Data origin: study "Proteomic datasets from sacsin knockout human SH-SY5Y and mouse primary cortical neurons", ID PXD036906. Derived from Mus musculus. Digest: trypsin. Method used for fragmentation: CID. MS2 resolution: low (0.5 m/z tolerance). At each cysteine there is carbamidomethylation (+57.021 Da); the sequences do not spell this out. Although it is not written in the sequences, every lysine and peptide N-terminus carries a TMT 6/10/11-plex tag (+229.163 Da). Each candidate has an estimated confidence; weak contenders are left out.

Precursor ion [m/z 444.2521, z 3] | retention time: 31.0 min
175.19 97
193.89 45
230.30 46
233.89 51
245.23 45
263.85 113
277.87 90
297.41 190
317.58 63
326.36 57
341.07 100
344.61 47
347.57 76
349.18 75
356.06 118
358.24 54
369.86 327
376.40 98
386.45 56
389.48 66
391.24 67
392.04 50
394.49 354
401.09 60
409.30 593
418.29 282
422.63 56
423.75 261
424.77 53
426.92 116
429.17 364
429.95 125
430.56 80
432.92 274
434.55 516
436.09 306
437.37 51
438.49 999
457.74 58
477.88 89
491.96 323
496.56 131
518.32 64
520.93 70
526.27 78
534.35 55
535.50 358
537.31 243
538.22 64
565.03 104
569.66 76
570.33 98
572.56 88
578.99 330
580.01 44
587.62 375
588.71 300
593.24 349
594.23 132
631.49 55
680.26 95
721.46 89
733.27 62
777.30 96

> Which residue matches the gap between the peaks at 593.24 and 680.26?
It works out to 87.02, which fits serine (S) (residue mass 87.03).

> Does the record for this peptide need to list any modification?
No reportable modification.

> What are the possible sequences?
RPAPSPFSSR
Match probability: 99%

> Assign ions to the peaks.
y1 at 175.19, y3 at 349.18, y5 at 593.24, y5^2+ at 297.41, y6 at 680.26, y6^2+ at 341.07, y7 at 777.30, y7^2+ at 389.48, b1 at 386.45, b3^2+ at 277.87, b5^2+ at 369.86, b6^2+ at 418.29, b7^2+ at 491.96, b8^2+ at 535.50, b9^2+ at 578.99, b3-17 at 537.31, b6-18^2+ at 409.30, a1 at 358.24, prec-18^3+ at 438.49, b3-17 isotope at 538.22, y5 isotope at 594.23